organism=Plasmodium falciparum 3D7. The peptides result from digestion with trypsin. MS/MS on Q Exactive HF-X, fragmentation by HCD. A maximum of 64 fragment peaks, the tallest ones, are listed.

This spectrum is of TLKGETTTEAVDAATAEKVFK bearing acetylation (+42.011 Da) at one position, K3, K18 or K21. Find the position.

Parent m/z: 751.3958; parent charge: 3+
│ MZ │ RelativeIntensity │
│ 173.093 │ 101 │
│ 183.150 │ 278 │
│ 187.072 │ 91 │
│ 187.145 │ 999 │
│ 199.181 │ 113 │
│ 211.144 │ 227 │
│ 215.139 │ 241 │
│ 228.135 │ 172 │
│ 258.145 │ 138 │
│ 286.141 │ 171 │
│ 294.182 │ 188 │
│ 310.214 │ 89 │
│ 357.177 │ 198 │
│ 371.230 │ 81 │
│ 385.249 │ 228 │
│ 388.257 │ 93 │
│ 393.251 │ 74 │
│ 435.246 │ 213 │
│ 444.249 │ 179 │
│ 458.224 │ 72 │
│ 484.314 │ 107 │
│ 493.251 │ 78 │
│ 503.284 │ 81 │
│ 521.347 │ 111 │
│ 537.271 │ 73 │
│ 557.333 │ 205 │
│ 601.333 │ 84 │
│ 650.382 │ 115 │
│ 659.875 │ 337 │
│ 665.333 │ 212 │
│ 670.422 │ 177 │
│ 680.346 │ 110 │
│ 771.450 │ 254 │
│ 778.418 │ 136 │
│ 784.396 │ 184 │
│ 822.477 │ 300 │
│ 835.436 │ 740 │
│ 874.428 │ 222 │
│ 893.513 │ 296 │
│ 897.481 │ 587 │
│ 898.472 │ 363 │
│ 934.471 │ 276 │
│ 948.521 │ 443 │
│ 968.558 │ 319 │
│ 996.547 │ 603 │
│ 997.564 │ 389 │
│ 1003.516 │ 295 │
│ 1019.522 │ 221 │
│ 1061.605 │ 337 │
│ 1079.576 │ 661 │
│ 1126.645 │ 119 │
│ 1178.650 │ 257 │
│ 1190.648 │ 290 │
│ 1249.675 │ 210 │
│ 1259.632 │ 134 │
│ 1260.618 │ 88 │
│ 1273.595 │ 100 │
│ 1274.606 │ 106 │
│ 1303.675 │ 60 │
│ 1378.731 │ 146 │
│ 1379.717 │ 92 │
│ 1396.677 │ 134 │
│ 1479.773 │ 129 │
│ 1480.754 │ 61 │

The position is K3, as in TLK(+42.01)GETTTEAVDAATAEKVFK. Compatible with y7 at 822.477, y8 at 893.513 and y10 at 1079.576: K3. Not compatible: K18. K3 fits y7 at 822.477, y8 at 893.513 and y10 at 1079.576; the alternative, K21, fails to.

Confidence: 90%
Assigned peaks:
y2	294.18
y3	393.25
y4	521.35
y5	650.38
y7	822.48
y8	893.51
y10	1079.58
y11	1178.65
y12	1249.68
y13	1378.73
y14	1479.77
y18(2+)	934.47
y19(2+)	1019.52
b2	215.14
b3	385.25
b13(2+)	680.35
b9-H2O(2+)	493.25
a2	187.15
int(AVD)	286.14
int(K(+42.01)GE)	357.18
int(K(+42.01)GET)	458.22